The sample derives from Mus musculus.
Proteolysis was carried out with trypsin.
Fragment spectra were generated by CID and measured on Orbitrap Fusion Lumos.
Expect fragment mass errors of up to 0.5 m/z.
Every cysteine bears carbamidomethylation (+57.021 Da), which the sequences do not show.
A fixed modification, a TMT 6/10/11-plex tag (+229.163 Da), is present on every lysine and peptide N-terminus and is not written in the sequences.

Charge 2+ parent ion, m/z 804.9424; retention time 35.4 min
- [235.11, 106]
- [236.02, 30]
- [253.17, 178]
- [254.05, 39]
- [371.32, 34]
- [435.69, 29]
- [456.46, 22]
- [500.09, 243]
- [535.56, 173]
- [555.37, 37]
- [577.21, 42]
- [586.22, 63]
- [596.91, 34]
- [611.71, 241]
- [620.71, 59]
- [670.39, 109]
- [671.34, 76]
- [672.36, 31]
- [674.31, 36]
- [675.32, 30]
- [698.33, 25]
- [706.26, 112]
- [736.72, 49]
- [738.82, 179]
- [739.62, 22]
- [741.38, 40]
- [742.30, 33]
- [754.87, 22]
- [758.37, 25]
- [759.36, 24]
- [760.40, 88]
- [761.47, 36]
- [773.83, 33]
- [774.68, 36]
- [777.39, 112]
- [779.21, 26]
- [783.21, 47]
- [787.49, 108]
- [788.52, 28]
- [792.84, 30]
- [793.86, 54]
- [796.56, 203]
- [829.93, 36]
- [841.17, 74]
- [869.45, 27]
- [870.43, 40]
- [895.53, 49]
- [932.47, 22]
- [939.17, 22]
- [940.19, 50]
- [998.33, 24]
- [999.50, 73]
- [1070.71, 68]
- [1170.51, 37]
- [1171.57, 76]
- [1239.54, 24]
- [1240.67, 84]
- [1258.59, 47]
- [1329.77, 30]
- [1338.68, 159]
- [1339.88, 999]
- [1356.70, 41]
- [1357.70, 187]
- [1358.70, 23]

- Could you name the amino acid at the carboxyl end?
  H, that is, histidine.

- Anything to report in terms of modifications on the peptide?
  No, nothing to report.

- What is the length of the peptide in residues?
  The peptide has 13 residues.

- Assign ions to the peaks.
  - 253.17: y2 +PH
- 456.46: b2 +II
- 555.37: b3 +V
- 670.39: b4 +D
- 741.38: b5 +A
- 869.45: b6 +Q
- 1170.51: b9 +EAT
- 1356.70: b11 +SV
- 235.11: y2-H2O
- 1240.67: b10-NH3
- 1338.68: b11-H2O
- 1339.88: b11-NH3

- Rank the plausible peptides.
  IIVDAQEATSVPH
Reliability: very strong, 99%
Other contenders: nothing close

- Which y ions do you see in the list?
  y2.

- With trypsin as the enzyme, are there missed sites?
  Count: 0.